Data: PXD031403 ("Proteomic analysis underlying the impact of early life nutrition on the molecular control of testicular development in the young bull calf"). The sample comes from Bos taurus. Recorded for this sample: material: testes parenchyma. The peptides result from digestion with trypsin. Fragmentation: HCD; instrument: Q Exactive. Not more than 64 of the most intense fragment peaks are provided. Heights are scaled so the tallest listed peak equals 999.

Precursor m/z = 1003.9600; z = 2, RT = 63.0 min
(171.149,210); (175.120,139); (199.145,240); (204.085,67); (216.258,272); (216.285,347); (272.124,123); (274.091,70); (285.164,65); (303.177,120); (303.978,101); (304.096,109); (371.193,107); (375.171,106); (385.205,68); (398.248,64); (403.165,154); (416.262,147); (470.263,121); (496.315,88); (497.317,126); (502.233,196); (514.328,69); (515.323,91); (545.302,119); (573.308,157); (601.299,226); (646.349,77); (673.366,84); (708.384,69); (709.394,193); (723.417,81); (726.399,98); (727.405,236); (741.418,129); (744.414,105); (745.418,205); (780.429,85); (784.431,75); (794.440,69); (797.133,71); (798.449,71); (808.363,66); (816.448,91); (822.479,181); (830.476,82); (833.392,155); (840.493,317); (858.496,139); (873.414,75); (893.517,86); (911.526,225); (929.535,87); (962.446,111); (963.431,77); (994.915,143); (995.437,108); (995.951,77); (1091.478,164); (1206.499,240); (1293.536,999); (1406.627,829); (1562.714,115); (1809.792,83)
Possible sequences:
1) VVMDGVISDEEC[Carbamidomethyl]QELQR	firm, 99%
Mods: carbamidomethylation on C12
Monoisotopic mass: 2005.9085 Da
Mass error: -1.5 ppm
Bonds covered: 14 of 16
From protein: procollagen-proline 3-dioxygenase (P3H1, A4FUY3)
Location: 472-488
Protein's organism: Bos taurus
Residues the ladder does not order: M3-D4
Matched peaks:
1293.536	y10
1406.627	y11
199.145	b2
1206.499	y9
601.299	b6
171.149	a2
502.233	b5
1091.478	y8
573.308	a6
833.392	y6
403.165	internal VMDG
416.262	y3
175.120	y1
272.124	internal DGV
303.177	y2
545.302	y4
1562.714	y13
962.446	y7
304.096	internal MDG
995.437	precursor-NH3^2+
371.193	internal QEL
673.366	y5
285.164	y2-H2O
398.248	y3-H2O